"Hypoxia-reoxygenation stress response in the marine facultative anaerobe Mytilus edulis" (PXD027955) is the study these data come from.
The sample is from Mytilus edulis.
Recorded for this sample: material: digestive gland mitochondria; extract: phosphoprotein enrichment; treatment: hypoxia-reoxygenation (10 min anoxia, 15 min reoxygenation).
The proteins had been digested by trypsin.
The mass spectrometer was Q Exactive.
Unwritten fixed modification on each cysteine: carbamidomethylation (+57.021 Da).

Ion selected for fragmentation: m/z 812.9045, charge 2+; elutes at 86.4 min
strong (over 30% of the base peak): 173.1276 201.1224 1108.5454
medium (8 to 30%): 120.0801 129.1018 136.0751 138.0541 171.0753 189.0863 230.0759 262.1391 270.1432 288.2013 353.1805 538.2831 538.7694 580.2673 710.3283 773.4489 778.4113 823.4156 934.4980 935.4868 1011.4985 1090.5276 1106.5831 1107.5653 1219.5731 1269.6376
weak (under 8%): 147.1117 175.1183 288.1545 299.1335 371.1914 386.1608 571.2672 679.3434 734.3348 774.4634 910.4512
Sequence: SLSTQPTSLGDYIDK
Confidence: 0.99
Modifications: none; Calculated mass: 1623.7992 Da; Cleavages seen: 10 of 14; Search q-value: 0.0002
Assignments: 1108.55 [y10] | 173.13 [a2] | 201.12 [b2] | 129.10 [y1-H2O] | 710.33 [y6] | 136.08 [immonium Y] | 538.28 [y4] | 262.14 [y2] | 1090.53 [y10-H2O] | 189.09 [internal ST] | 1011.50 [y9] | 171.08 [internal ST-H2O] | 270.14 [b3-H2O] | 823.42 [y7] | 1219.57 [y11-NH3] | 147.11 [y1] | 571.27 [internal PTSLGD] | 371.19 [b4-H2O] | 288.15 [b3] | 910.45 [y8]